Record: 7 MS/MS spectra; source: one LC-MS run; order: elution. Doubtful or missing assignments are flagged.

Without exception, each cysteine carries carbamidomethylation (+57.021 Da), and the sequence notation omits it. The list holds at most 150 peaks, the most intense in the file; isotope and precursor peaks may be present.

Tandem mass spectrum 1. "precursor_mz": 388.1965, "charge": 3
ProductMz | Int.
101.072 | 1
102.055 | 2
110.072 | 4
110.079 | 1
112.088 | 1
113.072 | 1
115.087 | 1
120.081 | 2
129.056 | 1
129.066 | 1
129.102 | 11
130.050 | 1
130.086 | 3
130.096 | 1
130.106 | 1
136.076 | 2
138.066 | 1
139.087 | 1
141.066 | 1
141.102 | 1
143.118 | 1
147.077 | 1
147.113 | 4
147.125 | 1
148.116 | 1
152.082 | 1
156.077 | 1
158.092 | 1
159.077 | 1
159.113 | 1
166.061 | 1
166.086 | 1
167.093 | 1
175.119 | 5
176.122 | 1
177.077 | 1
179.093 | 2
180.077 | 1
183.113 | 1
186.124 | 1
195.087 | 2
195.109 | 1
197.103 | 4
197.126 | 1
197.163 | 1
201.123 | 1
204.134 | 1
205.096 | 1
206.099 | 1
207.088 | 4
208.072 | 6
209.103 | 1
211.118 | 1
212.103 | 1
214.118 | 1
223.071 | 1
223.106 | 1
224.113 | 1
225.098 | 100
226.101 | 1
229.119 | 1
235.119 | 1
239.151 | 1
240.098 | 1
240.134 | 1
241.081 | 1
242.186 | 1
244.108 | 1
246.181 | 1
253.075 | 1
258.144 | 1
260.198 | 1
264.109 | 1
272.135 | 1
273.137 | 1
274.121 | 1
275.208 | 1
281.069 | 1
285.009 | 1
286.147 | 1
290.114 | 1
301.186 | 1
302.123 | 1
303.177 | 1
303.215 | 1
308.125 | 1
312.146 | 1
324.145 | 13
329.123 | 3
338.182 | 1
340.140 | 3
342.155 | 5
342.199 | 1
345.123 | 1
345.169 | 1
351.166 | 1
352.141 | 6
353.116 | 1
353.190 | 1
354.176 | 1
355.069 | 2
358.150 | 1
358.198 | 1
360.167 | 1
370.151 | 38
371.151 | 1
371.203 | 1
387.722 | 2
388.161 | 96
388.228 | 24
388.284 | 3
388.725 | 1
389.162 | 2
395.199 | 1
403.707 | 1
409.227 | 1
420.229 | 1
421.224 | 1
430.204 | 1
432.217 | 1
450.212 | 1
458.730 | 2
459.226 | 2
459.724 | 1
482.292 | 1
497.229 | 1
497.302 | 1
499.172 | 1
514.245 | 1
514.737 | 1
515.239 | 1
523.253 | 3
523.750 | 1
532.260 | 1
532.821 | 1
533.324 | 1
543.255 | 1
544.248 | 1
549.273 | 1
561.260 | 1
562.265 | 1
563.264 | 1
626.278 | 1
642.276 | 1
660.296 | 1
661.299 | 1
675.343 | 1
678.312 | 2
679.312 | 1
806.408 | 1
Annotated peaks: y1+ 147.113; y7+ 806.408; y7++ 403.707; b4+ 543.255; y1-H2O+ 129.102; y1-NH3+ 130.086; y7-NH3++ 395.199; a1+ 102.055; y1+ 13C 148.116
Proposed sequence: ENIWDGVTTK
Estimated confidence: 60%
Alternative assignments: none close
Observed mass: 1161.568 Da

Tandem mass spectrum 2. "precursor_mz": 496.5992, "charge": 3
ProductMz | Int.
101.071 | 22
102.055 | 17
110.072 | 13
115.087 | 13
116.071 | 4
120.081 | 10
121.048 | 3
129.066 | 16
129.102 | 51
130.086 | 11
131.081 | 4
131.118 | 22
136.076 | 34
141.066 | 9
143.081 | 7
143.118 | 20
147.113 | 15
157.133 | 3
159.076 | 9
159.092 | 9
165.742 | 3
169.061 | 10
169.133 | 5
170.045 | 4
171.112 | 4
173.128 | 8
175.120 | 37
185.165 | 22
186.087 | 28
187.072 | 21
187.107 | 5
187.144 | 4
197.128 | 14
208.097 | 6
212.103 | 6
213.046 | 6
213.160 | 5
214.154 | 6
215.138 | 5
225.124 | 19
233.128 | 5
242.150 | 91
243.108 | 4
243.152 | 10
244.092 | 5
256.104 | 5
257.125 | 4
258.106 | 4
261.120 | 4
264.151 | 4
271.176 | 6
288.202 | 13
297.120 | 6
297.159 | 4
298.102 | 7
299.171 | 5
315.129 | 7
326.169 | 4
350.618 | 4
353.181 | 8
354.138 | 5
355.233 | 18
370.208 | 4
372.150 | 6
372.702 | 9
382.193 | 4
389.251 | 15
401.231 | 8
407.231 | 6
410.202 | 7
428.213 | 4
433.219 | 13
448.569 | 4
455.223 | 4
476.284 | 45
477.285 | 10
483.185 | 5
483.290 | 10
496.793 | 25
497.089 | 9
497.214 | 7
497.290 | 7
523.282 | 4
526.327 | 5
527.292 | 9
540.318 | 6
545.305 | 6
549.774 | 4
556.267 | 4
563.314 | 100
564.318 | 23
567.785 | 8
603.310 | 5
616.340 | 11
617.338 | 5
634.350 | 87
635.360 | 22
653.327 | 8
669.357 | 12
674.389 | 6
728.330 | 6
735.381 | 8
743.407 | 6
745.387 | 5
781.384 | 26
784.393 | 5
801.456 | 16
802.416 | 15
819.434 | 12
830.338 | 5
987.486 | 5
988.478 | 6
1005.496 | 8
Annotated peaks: y1+ 175.120; y2+ 288.202; y3+ 389.251; y4+ 476.284; y5+ 563.314; y6+ 634.350; y8+ 819.434; y10+ 1005.496; b2+ 242.150; b3+ 355.233; b4+ 483.290; b5+ 540.318; b6+ 669.357; y2-NH3+ 271.176; y5-H2O+ 545.305; y6-H2O+ 616.340; y7-NH3+ 745.387; y7-H2O++ 372.702; y8-NH3+ 802.416; y10-H2O+ 987.486; y10-NH3+ 988.478; b2-NH3+ 225.124; b5-NH3+ 523.282; a2+ 214.154; int(AS-CO) 131.081; int(AS-H2O) 141.066; int(AS) 159.076; int(GE-H2O) 169.061; int(QG) 186.087; int(GE) 187.072; int(TI-CO) 187.144; int(TI-H2O) 197.128; int(TI) 215.138; int(GEG) 244.092; int(GQA) 257.125; int(QGE-H2O) 297.120; int(IQG) 299.171; int(QGE) 315.129; int(QIQ) 370.208; int(QGEG) 372.150; int(IQGE) 428.213; Imm-Q 101.071; Imm-E 102.055; b2+ 13C 243.152; y4+ 13C 477.285; y5+ 13C 564.318
Proposed sequence: LQIQGEGQASSTIR
Estimated confidence: 99%
Alternative assignments: none close
Precursor mass error: +1.2 ppm
Protein's organism: Mus musculus
Observed mass: 1486.776 Da

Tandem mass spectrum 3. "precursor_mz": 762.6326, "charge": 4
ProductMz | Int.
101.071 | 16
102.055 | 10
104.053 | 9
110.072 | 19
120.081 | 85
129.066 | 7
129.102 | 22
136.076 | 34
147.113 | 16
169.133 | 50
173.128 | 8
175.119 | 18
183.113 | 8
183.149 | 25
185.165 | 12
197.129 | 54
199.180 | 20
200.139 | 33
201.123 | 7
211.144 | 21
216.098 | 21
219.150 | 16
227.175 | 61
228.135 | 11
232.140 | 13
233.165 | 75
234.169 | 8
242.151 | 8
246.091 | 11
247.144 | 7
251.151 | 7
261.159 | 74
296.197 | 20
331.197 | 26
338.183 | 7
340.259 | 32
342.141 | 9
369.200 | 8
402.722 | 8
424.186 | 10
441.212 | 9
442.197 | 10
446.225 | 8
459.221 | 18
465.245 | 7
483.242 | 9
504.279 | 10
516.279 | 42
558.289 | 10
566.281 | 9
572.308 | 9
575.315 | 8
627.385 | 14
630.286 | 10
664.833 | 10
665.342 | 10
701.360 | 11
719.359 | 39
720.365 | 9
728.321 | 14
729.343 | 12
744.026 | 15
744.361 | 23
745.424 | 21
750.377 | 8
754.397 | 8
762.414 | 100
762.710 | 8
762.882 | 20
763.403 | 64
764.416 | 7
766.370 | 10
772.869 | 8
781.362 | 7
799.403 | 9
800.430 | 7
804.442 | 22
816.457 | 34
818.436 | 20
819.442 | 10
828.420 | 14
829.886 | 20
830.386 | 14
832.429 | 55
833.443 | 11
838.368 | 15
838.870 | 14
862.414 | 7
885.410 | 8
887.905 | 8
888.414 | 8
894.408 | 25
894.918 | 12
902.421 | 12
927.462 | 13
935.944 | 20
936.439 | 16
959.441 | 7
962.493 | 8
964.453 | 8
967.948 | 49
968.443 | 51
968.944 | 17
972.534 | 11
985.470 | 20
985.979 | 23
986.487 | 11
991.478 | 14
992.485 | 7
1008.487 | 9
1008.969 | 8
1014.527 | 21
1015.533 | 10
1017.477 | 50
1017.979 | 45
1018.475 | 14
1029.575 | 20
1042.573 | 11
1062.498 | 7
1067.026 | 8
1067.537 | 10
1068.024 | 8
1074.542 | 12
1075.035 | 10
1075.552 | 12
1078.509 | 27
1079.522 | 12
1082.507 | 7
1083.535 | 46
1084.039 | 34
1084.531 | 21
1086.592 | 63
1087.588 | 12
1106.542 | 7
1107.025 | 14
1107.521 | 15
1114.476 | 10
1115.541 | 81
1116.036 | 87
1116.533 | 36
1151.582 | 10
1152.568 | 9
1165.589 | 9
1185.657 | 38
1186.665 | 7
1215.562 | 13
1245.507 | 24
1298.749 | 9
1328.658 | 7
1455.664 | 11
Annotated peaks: y1+ 175.119; y2+ 232.140; y3+ 369.200; y4+ 483.242; y5+ 630.286; y6+ 729.343; y7+ 828.420; y8+ 991.478; y9+ 1078.509; y10+ 1215.562; y11+ 1328.658; y11++ 664.833; y13++ 772.869; y14++ 829.886; y15++ 894.408; y16++ 967.948; y17++ 1017.477; y18++ 1067.026; y19++ 1115.541; y19+++ 744.026; b2+ 261.159; b5+ 504.279; b8+ 818.436; y5-CH4SO+ 566.281; y7-CH4SO+ 764.416; y15-CH4SO++ 862.414; y15-H2O++ 885.410; y16-CH4SO++ 935.944; y16-NH3++ 959.441; y17-H2O++ 1008.487; y17-NH3++ 1008.969; y19-CH4SO++ 1083.535; y19-H2O++ 1106.542; y19-NH3++ 1107.025; b7-H2O+ 701.360; b8-H2O+ 800.430; b21-NH3++ 1151.582; a2+ 233.165; int(VPV) 296.197; int(LHS) 338.183; int(PVVFE) 572.308; Imm-Q 101.071; Imm-E 102.055; Imm-M 104.053; Imm-H 110.072; Imm-F 120.081; Imm-Y 136.076; a2+ 13C 234.169; y19+++ 13C 744.361; b8+ 13C 819.442; y14++ 13C 830.386; y15++ 13C 894.918; y16-CH4SO++ 13C 936.439; y16++ 13C 968.443; y16++ 13C2 968.944; y8+ 13C 992.485; y17++ 13C 1017.979; y17++ 13C2 1018.475; y18++ 13C 1067.537; y9+ 13C 1079.522; y19-CH4SO++ 13C 1084.039; y19-NH3++ 13C 1107.521; y19++ 13C 1116.036; y19++ 13C2 1116.533
Proposed sequence: IFVGSSQVPVVFENTDLHSYVVM[Oxidation]NHGR
Estimated confidence: 99%
Alternative assignments: none close
Precursor mass error: +1.4 ppm
Protein's organism: Mus musculus
Observed mass: 3046.501 Da

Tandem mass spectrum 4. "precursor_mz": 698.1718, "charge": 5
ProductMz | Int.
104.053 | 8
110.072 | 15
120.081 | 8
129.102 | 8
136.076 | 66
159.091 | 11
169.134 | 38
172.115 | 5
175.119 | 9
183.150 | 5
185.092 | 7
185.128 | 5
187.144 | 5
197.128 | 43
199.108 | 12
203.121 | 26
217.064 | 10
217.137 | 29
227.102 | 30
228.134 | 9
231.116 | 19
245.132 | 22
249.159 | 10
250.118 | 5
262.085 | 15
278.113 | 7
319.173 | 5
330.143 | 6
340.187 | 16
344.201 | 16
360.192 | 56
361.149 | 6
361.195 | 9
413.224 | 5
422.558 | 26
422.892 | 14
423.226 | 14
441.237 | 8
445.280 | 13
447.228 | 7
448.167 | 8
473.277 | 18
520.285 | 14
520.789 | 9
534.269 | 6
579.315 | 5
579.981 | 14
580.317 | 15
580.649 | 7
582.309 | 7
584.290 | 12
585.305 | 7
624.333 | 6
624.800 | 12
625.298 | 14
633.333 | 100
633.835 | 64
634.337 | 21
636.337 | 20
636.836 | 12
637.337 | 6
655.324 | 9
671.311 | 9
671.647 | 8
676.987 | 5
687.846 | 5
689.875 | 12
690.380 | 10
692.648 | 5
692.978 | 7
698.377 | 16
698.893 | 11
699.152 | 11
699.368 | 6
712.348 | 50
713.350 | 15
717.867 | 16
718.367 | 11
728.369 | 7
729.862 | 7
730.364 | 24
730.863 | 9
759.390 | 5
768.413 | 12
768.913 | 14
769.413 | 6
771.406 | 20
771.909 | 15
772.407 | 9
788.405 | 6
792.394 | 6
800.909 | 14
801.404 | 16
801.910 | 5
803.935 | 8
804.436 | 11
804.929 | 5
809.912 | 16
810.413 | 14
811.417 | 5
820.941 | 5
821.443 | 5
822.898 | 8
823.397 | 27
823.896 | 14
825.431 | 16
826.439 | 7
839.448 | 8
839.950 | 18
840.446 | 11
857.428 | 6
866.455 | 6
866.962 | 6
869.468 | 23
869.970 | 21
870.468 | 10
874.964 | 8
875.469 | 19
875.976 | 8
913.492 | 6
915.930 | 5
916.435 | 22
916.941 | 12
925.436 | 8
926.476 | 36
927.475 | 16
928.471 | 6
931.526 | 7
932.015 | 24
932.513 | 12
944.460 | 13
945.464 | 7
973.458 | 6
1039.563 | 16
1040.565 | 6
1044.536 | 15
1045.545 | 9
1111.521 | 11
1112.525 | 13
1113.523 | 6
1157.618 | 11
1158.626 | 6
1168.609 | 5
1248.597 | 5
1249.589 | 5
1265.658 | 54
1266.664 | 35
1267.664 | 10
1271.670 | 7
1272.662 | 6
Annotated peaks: y1+ 175.119; y3+ 319.173; y4+ 447.228; y5+ 584.290; y6+ 655.324; y7+ 712.348; y8+ 825.431; y8++ 413.224; y9+ 926.476; y10+ 1039.563; y10++ 520.285; y11+ 1168.609; y12+ 1265.658; y12++ 633.333; y12+++ 422.558; y13++ 689.875; y14++ 771.406; y15++ 820.941; y16++ 869.468; y16+++ 579.981; b2+ 245.132; b3+ 344.201; b9+ 1044.536; b10+ 1157.618; b10++ 579.315; b11+ 1271.670; b11++ 636.337; b12++ 717.867; y12-H2O++ 624.333; b13-H2O++ 759.390; b14-H2O++ 809.912; b15-H2O++ 866.455; a2+ 217.137; int(PV-CO) 169.134; int(PV) 197.128; int(PE-CO) 199.108; int(PE) 227.102; int(VQ) 228.134; int(NY-CO) 250.118; int(NY) 278.113; int(LPE) 340.187; int(PVY) 360.192; int(PEIT) 441.237; int(IPVY) 473.277; int(PVYLPE) 699.368; Imm-M 104.053; Imm-H 110.072; Imm-Y 136.076; int(PVY) 13C 361.195; y12+++ 13C 422.892; y12+++ 13C2 423.226; y10++ 13C 520.789; y16+++ 13C 580.317; y16+++ 13C2 580.649; y12++ 13C 633.835; y12++ 13C2 634.337; b11++ 13C 636.836; b11++ 13C2 637.337; y13++ 13C 690.380; y7+ 13C 713.350; b12++ 13C 718.367; y14++ 13C 771.909; y14++ 13C2 772.407; y15++ 13C 821.443; y8+ 13C 826.439; b15-H2O++ 13C 866.962; y16++ 13C 869.970; y16++ 13C2 870.468; y9+ 13C 927.475; y9+ 13C2 928.471; y10+ 13C 1040.565; b9+ 13C 1045.545; b10+ 13C 1158.626; y12+ 13C 1266.664; y12+ 13C2 1267.664; b11+ 13C 1272.662
Proposed sequence: MLVQDKTEVLNYTTIPVYLPEITIGAHQGSR
Estimated confidence: 99%
Alternative assignments: none close
Precursor mass error: -0.1 ppm
Protein's organism: Mus musculus
Observed mass: 3485.823 Da
Probably mixed in: M[Oxidation]NWGEPIHWDLDMYIR/3 at m/z 697.99, with b2+ 262.085; b3+ 448.167; y4+ 582.309; y6+ 810.413; y8+ 1111.521

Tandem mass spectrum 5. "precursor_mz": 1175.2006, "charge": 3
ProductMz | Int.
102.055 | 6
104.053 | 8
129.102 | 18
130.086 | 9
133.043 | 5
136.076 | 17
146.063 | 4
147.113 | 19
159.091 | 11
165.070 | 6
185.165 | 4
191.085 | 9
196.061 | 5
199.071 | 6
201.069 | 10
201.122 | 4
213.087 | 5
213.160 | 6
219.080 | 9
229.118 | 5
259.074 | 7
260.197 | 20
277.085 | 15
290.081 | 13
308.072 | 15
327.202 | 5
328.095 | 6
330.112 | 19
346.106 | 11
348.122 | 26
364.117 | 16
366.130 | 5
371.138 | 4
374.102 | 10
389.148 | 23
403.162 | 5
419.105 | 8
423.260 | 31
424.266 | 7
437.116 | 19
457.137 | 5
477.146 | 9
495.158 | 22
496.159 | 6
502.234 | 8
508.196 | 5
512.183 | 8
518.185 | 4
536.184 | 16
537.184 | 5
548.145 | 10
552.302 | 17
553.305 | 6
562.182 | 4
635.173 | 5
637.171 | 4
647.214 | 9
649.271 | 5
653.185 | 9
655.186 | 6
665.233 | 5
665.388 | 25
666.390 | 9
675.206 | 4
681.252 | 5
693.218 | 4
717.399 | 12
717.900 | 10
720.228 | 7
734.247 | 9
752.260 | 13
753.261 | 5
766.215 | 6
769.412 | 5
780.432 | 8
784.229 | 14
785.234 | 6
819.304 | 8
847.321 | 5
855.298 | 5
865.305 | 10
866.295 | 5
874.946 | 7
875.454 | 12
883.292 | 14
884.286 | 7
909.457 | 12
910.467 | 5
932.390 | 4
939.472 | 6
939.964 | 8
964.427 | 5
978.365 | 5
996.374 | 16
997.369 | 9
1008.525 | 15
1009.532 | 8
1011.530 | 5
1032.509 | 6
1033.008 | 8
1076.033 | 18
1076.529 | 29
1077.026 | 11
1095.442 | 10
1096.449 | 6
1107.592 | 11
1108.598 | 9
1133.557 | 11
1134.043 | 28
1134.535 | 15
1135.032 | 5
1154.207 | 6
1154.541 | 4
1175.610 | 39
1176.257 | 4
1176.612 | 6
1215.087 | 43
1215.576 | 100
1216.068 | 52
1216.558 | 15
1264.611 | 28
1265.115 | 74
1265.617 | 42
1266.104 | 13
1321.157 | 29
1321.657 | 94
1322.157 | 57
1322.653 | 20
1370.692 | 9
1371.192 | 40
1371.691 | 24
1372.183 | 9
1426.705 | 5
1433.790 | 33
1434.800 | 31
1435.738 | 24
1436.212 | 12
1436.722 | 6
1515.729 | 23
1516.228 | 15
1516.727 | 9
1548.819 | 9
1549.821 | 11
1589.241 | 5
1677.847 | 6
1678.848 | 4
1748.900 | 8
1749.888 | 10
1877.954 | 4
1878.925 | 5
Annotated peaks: y1+ 147.113; y2+ 260.197; y3+ 423.260; y4+ 552.302; y5+ 665.388; y7+ 909.457; y8+ 1008.525; y9+ 1107.592; y12+ 1433.790; y12++ 717.399; y13+ 1548.819; y14+ 1677.847; y15+ 1748.900; y15++ 874.946; y16+ 1877.954; y16++ 939.472; y17++ 1032.509; y18++ 1076.033; y19++ 1133.557; y20++ 1215.087; y21++ 1264.611; y22++ 1321.157; y23++ 1370.692; b2+ 219.080; b3+ 348.122; b4+ 495.158; b5+ 655.186; b6+ 784.229; b7+ 883.292; b8+ 996.374; b9+ 1095.442; y1-H2O+ 129.102; y1-NH3+ 130.086; y24-NH3++ 1426.705; b2-H2O+ 201.069; b3-H2O+ 330.112; b4-H2O+ 477.146; b5-H2O+ 637.171; b6-CH4SO+ 720.228; b6-H2O+ 766.215; b7-CH4SO+ 819.304; b8-CH4SO+ 932.390; b8-H2O+ 978.365; a2+ 191.085; a7+ 855.298; int(VL-CO) 185.165; int(EV-CO) 201.122; int(DP) 213.087; int(VL) 213.160; int(EV) 229.118; int(EM[Oxidation]-H2O) 259.074; int(EM[Oxidation]) 277.085; int(CE) 290.081; int(M[Oxidation]C) 308.072; int(PTK) 327.202; int(SEM[Oxidation]-H2O) 346.106; int(SEM[Oxidation]) 364.117; int(YDS) 366.130; int(CEV-H2O) 371.138; int(CEV) 389.148; int(SWE) 403.162; int(EM[Oxidation]C-H2O) 419.105; int(EM[Oxidation]C) 437.116; int(CEVL) 502.234; int(DSWE) 518.185; int(M[Oxidation]CEV) 536.184; Imm-E 102.055; Imm-M 104.053; Imm-C(cam) 133.043; Imm-Y 136.076; Imm-W 159.091; y3+ 13C 424.266; b4+ 13C 496.159; int(M[Oxidation]CEV) 13C 537.184; y4+ 13C 553.305; y5+ 13C 666.390; y12++ 13C 717.900; b6+ 13C 785.234; y15++ 13C 875.454; y7+ 13C 910.467; b8+ 13C 997.369; y8+ 13C 1009.532; y17++ 13C 1033.008; y18++ 13C 1076.529; y18++ 13C2 1077.026; b9+ 13C 1096.449; y9+ 13C 1108.598; y21++ 13C 1265.115; y21++ 13C2 1265.617; y12+ 13C 1434.800; y13+ 13C 1549.821; y14+ 13C 1678.848
Proposed sequence: MSEM[Oxidation]CEVLVYDSWEAEDPTKVVEDIEYLK
Estimated confidence: 95%
Alternative assignments: none close
Precursor mass error: +0.9 ppm
Protein's organism: Mus musculus
Observed mass: 3522.580 Da

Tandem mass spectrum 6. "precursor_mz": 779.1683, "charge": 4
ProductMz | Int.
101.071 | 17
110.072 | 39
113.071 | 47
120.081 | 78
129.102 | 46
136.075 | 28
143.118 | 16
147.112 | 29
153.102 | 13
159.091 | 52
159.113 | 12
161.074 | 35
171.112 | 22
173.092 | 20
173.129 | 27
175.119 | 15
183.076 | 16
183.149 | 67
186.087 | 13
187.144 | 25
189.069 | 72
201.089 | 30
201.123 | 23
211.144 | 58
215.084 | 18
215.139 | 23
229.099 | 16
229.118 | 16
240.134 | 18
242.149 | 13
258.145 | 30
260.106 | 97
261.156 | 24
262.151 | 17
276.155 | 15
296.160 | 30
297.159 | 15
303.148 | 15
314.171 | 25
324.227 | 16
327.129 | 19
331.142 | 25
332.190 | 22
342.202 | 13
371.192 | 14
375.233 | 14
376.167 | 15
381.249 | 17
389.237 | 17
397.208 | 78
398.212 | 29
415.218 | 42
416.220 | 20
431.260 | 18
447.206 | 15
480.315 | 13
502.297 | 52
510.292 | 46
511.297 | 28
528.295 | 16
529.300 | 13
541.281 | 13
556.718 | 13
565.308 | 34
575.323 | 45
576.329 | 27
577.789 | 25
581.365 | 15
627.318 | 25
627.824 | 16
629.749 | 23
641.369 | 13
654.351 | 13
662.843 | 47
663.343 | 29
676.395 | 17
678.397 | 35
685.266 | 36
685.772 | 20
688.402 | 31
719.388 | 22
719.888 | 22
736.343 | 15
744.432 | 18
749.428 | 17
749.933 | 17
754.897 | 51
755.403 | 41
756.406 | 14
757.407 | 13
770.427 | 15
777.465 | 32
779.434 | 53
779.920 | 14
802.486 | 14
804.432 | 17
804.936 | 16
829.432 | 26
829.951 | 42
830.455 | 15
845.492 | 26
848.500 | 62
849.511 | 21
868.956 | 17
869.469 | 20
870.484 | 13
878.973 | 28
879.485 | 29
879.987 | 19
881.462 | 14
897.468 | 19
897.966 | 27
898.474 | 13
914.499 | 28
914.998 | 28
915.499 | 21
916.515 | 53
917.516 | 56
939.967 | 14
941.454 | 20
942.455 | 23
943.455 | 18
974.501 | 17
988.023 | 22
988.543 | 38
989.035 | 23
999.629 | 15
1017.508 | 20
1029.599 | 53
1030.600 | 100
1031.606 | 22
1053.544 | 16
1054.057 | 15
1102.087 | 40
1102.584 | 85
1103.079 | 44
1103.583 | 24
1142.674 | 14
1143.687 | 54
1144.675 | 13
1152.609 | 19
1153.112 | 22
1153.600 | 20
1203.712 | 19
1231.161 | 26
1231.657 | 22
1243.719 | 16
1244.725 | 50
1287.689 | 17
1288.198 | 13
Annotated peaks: y1+ 147.112; y9+ 999.629; y11+ 1203.712; y13++ 749.428; y14++ 829.432; y15++ 878.973; y16++ 914.499; y17++ 988.023; y18++ 1053.544; y19++ 1102.087; y20++ 1152.609; b2+ 189.069; b3+ 260.106; b4+ 331.142; b6+ 541.281; b7+ 654.351; y1-H2O+ 129.102; y2-NH3+ 258.145; a2+ 161.074; a4+ 303.148; Imm-Q 101.071; Imm-F 120.081; y13++ 13C 749.933; y16++ 13C 914.998; y16++ 13C2 915.499; y20++ 13C 1153.112
Proposed sequence: GMAAPIIGVTPMFAVCFFGFGLGKKLQQK
Estimated confidence: 99%
Alternative assignments: none close
Precursor mass error: +0.4 ppm
Protein's organism: Mus musculus
Observed mass: 3112.644 Da
Probably mixed in: EVAAFAQFGSDLDAATQQLLSR/3 at m/z 780.06, with y1+ 175.119; b2+ 229.118; y2+ 262.151; b4+ 371.192; y3+ 375.233; y6+ 744.432; y8+ 916.515; y10+ 1102.584

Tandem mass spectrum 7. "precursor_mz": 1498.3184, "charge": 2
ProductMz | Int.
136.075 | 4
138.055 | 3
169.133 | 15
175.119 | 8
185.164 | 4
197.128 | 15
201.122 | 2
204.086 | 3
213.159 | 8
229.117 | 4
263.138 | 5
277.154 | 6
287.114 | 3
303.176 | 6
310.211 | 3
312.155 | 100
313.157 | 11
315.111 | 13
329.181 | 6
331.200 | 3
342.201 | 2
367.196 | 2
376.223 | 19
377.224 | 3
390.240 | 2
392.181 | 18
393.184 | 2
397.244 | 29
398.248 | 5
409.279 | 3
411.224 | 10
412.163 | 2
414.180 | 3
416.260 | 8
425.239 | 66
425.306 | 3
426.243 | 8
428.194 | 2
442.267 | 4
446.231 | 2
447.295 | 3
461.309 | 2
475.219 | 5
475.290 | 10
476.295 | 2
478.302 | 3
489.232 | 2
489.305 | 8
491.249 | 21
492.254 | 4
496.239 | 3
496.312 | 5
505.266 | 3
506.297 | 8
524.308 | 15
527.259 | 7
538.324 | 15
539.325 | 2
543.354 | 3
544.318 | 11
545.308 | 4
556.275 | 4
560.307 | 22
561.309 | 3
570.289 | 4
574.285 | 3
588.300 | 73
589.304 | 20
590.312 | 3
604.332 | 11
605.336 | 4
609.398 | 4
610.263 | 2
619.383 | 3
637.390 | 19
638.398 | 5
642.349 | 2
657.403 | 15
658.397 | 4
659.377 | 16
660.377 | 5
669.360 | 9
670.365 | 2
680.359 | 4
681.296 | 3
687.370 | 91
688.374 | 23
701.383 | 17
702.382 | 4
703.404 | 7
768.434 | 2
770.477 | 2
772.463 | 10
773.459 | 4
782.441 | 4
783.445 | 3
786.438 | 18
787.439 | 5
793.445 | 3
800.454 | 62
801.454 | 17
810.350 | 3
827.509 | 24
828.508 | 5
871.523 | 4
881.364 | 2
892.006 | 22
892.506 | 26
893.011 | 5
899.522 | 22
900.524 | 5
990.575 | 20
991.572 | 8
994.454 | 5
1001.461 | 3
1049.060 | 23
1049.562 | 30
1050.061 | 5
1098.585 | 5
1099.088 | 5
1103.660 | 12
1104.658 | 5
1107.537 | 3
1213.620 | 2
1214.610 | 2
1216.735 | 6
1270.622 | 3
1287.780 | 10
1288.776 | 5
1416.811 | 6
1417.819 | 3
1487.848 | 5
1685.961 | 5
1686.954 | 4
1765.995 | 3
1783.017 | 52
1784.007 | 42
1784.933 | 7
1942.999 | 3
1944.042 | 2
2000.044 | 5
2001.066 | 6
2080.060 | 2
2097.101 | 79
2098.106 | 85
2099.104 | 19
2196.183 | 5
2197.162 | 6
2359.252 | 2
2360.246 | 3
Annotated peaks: y1+ 175.119; y2+ 303.176; y3+ 416.260; y4+ 544.318; y5+ 657.403; y6+ 770.477; y7+ 827.509; y8+ 990.575; y9+ 1103.660; y10+ 1216.735; y11+ 1287.780; y12+ 1416.811; y13+ 1487.848; y15+ 1685.961; y16+ 1783.017; y16++ 892.006; y18+ 2000.044; y19+ 2097.101; y19++ 1049.060; y20+ 2196.183; y20++ 1098.585; y21+ 2359.252; b2+ 213.159; b3+ 310.211; b4+ 409.279; b5+ 524.308; b6+ 637.390; b7+ 800.454; b8+ 899.522; b11+ 1213.620; y3-H2O+ 398.248; y14-NH3++ 786.438; y16-NH3+ 1765.995; y19-NH3+ 2080.060; b5-H2O+ 506.297; b6-H2O+ 619.383; b7-H2O+ 782.441; a2+ 185.164; a5+ 496.312; a6+ 609.398; a7+ 772.463; a8+ 871.523; int(PVD) 312.155; int(PGC) 315.111; int(PPTA) 367.196; int(IYV) 376.223; int(LLY) 390.240; int(DIY) 392.181; int(VPVD) 411.224; int(PGCP) 412.163; int(VPGC) 414.180; int(PVDI) 425.239; int(VDIY) 491.249; int(PPTAE) 496.239; int(PVDIY) 588.300; int(PGCPPT) 610.263; int(PVDIYV) 687.370; Imm-Y 136.075; int(PVD) 13C 313.157; int(IYV) 13C 377.224; int(DIY) 13C 393.184; int(PVDI) 13C 426.243; int(VDIY) 13C 492.254; int(PVDIY) 13C 589.304; int(PVDIY) 13C2 590.312; b6+ 13C 638.398; int(PVDIYV) 13C 688.374; a7+ 13C 773.459; b7-H2O+ 13C 783.445; b7+ 13C 801.454; y7+ 13C 828.508; y16++ 13C 892.506; y16++ 13C2 893.011; b8+ 13C 900.524; y8+ 13C 991.572; y19++ 13C 1049.562; y19++ 13C2 1050.061; y20++ 13C 1099.088; y9+ 13C 1104.658; y11+ 13C 1288.776; y12+ 13C 1417.819; y15+ 13C 1686.954; y16+ 13C 1784.007; y19+ 13C 2098.106; y19+ 13C2 2099.104; y21+ 13C 2360.246
Proposed sequence: IVPVDIYVPGCPPTAEALLYGILQLQR
Estimated confidence: 99%
Alternative assignments: none close
Precursor mass error: -1.0 ppm
Protein's organism: Mus musculus
Observed mass: 2994.622 Da

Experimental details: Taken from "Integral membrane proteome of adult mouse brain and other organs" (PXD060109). Sample: Mus musculus. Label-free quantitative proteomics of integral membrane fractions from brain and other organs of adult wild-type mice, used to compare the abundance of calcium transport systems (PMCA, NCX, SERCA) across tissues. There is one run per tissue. Sample details: genotype: wild type; material: heart; extract: integral membrane fraction (carbonate-extracted); time: adult. Proteolysis was carried out with trypsin.